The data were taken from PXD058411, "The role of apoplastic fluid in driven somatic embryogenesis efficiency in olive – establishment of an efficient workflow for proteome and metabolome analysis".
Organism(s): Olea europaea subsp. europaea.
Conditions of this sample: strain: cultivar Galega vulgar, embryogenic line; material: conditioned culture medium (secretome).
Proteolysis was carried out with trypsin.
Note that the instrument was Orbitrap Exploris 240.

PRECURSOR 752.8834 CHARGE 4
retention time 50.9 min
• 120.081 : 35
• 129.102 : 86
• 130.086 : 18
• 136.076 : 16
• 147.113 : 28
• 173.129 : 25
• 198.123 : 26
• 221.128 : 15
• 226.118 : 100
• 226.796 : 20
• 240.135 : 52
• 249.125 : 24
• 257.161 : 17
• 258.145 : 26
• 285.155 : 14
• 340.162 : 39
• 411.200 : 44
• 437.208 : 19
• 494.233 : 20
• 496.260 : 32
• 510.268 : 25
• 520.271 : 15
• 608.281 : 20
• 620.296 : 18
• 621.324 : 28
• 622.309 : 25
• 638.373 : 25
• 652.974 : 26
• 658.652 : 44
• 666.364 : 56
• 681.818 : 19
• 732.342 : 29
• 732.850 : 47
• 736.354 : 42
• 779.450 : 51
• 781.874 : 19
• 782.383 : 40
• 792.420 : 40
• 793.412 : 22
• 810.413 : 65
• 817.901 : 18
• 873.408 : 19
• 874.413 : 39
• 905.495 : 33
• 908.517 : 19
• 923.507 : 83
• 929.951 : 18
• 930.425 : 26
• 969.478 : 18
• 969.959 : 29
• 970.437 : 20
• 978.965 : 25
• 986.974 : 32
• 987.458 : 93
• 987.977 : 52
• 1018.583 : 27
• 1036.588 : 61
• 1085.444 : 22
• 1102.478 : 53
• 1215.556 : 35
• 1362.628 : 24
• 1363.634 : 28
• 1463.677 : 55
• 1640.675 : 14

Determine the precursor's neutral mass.
Multiplying (m/z − 1.00728) by 4 gives a neutral mass of 3007.504 Da.

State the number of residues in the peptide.
Number of residues: 28.

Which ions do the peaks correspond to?
147.113 (y_1+) | 520.271 (y_5+) | 621.324 (y_6+) | 736.354 (y_7+) | 873.408 (y_8+) | 437.208 (y_8++) | 987.458 (y_9+) | 494.233 (y_9++) | 1102.478 (y_10+) | 1215.556 (y_11+) | 608.281 (y_11++) | 1362.628 (y_12+) | 681.818 (y_12++) | 1463.677 (y_13+) | 732.342 (y_13++) | 781.874 (y_14++) | 874.413 (y_16++) | 986.974 (y_18++) | 258.145 (b_2+) | 810.413 (b_8+) | 923.507 (b_9+) | 1036.588 (b_10+) | 129.102 (y_1-H2O+) | 130.086 (y_1-NH3+) | 257.161 (y_2-H2O+) | 970.437 (y_9-NH3+) | 1085.444 (y_10-NH3+) | 240.135 (b_2-H2O+) | 622.309 (b_6-H2O+) | 792.420 (b_8-H2O+) | 905.495 (b_9-H2O+) | 1018.583 (b_10-H2O+) | 198.123 (internal PQ-CO) | 221.128 (internal TF-CO) | 226.118 (internal PQ) | 249.125 (internal TF) | 285.155 (internal NAV) | 340.162 (internal PQN) | 411.200 (internal PQNA) | 496.260 (internal PPGMI) | 510.268 (internal PQNAV) | 120.081 (Imm-F) | 732.850 (y_13++ M+1) | 1363.634 (y_12+ M+1)

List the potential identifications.
EKPPGMIGILPQNAVTFIDNHDTGSTQK
ID confidence: high, 99%

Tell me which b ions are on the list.
b2, b8, b9 and b10.

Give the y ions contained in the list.
y1, y5, y6, y7, y8, y9, y10, y11, y12, y13, y14, y16 and y18.

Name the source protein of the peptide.
Alpha-amylase (OLEA9_A096404, A0A8S0RI73), residues 290 to 317; it is shared, with other genes numbering 1.